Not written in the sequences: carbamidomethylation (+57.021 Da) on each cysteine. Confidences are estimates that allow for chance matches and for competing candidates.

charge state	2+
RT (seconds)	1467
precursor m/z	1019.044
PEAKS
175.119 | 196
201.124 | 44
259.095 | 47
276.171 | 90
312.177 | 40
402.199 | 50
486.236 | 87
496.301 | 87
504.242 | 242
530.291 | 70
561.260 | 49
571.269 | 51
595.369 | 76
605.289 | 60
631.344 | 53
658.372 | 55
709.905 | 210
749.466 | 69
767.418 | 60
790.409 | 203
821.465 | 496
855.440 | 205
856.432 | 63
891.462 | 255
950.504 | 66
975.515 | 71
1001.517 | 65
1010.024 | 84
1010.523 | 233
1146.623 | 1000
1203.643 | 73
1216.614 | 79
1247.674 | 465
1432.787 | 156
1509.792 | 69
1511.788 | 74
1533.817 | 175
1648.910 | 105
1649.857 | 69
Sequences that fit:
1. [Acetyl]-AFKDTGKTPVEPEVAIHR (0.99)
Molecular formula: C91H145N25O28
Explained intensity: 74%
Backbone bonds with an ion: 10 of 17
Organism: Mus musculus
Identified fragments: 1146.623 is y10+ | 821.465 is y7+ | 1247.674 is y11+ | 891.462 is b8+ | 504.242 is b4+ | 1010.523 is parent-NH3++ | 790.409 is b7+ | 175.119 is y1+ | 1533.817 is y14+ | 1432.787 is y13+ | 276.171 is internal-FK | 486.236 is b4-H2O+ | 496.301 is y4+ | 1010.024 is parent-H2O++ | 1216.614 is b11+ | 595.369 is y5+ | 950.504 is y8+ | 767.418 is y14++ | 605.289 is b5+ | 402.199 is internal-KDTG | 312.177 is y2+

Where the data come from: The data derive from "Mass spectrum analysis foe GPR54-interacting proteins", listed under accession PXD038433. The material is from Mus musculus. The sample: strain: RAW264.7; material: macrophage cell line whole-cell lysate; time: 20 minutes; extract: anti-Gpr54 immunoprecipitation, on-bead tryptic digest. Proteolysis: trypsin. Spectra from Q Exactive, fragmentation method HCD.